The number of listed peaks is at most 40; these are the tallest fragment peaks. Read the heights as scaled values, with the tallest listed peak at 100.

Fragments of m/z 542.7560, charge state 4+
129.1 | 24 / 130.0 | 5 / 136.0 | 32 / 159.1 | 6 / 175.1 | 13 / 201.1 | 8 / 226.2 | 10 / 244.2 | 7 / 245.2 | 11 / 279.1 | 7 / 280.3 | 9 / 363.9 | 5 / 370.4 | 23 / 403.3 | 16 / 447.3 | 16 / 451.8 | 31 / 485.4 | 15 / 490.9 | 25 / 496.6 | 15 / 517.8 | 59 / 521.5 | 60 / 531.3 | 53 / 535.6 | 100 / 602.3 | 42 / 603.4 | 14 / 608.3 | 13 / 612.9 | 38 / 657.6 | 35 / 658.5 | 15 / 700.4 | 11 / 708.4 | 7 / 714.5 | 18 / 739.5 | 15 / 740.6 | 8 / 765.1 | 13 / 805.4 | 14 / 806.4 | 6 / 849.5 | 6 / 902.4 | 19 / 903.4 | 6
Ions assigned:
mz,ion
175.1,y1
403.3,y3
531.3,y4
602.3,y5
739.5,y6
370.4,y6²⁺
805.4,y15²⁺
517.8,y9-H2O²⁺
129.1,a1
136.0,immonium Y
603.4,y5 13C
Suggested sequence: RYCHEVGPCAEALHAQVER
Confidence: 90%
Other candidates: none found
Modifications: none
Calculated monoisotopic mass: 2167.0051 Da
Precursor error: -4.7 ppm
Cleavages seen: 6 of 18
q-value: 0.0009
Observed mass: 2166.995 Da

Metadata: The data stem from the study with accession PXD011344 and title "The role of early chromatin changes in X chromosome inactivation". The sample was sourced from Mus musculus. Recorded for this sample: strain: TX1072 female embryonic stem cell line or derived clone; material: embryonic stem cell nuclear extract; extract: anti-FLAG immunoprecipitation, on-bead digest. The proteins had been digested by trypsin. Instrument used: Orbitrap Fusion. Fragmentation used: HCD. Fragment tolerance: 0.5 m/z.